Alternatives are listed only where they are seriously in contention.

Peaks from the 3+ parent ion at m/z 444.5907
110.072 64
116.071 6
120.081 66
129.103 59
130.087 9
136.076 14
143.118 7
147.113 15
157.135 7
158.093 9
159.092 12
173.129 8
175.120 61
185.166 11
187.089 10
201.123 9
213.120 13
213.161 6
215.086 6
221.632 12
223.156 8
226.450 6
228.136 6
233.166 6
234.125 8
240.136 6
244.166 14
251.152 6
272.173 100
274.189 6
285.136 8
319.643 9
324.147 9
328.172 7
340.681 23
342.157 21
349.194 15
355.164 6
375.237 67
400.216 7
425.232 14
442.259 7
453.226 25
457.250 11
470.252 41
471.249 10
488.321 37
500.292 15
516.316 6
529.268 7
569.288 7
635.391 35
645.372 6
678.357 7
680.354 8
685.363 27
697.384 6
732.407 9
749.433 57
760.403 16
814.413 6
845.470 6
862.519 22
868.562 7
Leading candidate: KGFHINFITVR, secure, 99%
Modifications: none; Formula: C63H98N18O14; Theoretical neutral mass: 1330.7510 Da; Mass error: -0.5 ppm; Explained intensity: 57%; Backbone bonds with an ion: 8 of 10
Fragment matches: y3 375.237, immonium F 120.081, immonium H 110.072, y1 175.120, y6 749.433, b4 470.252, y4 488.321, y5 635.391, b4-NH3 453.226, b6-NH3++ 340.681, y7 862.519, int. GFH 342.157, y8++ 500.292, b6++ 349.194, y6-NH3 732.407, int. TV 201.123, y1-NH3 158.093, int. TV-CO 173.129, int. HI-CO 223.156, b6-NH3 680.354, int. FH 285.136, a4 442.259, y2 274.189, int. HI 251.152, int. IN 228.136, b6 697.384

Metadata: Proteins were subjected to digestion with trypsin. The method of fragmentation was HCD.